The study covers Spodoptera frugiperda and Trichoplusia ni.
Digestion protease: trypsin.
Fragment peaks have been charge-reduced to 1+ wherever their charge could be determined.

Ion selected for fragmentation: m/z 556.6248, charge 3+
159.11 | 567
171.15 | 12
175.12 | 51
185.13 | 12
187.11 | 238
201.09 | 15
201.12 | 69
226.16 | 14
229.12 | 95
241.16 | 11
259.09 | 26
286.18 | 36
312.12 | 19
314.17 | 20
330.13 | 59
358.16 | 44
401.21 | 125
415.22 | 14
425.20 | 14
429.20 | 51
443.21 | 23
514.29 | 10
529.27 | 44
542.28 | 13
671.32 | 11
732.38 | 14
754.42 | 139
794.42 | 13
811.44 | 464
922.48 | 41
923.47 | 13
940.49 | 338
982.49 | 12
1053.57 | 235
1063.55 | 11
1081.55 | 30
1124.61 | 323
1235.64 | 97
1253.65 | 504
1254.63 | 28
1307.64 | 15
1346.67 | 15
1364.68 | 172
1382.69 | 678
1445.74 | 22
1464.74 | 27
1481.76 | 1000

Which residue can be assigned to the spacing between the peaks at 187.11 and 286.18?
That is a gap of 99.07, so it matches valine (V) (residue mass 99.07).

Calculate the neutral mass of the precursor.
First m/z − 1.00728, then × 3: 1666.853 Da.

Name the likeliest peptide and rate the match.
#1 SVVEEALEGPKQPER (prob. 99%)

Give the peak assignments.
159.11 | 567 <a2>
171.15 | 12 <?>
175.12 | 51 <y1>
185.13 | 12 <internal AL>
187.11 | 238 <b2>
201.09 | 15 <internal EA>
201.12 | 69 <internal VE-CO>
226.16 | 14 <internal PK>
229.12 | 95 <internal VE>
241.16 | 11 <?>
259.09 | 26 <internal EE>
286.18 | 36 <b3>
312.12 | 19 <internal EEA-H2O>
314.17 | 20 <internal EAL>
330.13 | 59 <internal EEA>
358.16 | 44 <internal VEE>
401.21 | 125 <y3>
415.22 | 14 <b4>
425.20 | 14 <?>
429.20 | 51 <internal VEEA>
443.21 | 23 <internal EEAL>
514.29 | 10 <?>
529.27 | 44 <y4>
542.28 | 13 <?>
671.32 | 11 <?>
732.38 | 14 <y13-H2O^2>
754.42 | 139 <y6>
794.42 | 13 <y7-NH3>
811.44 | 464 <y7>
922.48 | 41 <y8-H2O>
923.47 | 13 <y8-NH3>
940.49 | 338 <y8>
982.49 | 12 <?>
1053.57 | 235 <y9>
1063.55 | 11 <?>
1081.55 | 30 <?>
1124.61 | 323 <y10>
1235.64 | 97 <y11-H2O>
1253.65 | 504 <y11>
1254.63 | 28 <?>
1307.64 | 15 <?>
1346.67 | 15 <?>
1364.68 | 172 <?>
1382.69 | 678 <y12>
1445.74 | 22 <?>
1464.74 | 27 <y13-NH3>
1481.76 | 1000 <y13>

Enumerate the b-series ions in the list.
b2, b3 and b4.

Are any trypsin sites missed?
Uncut after K11; total 1.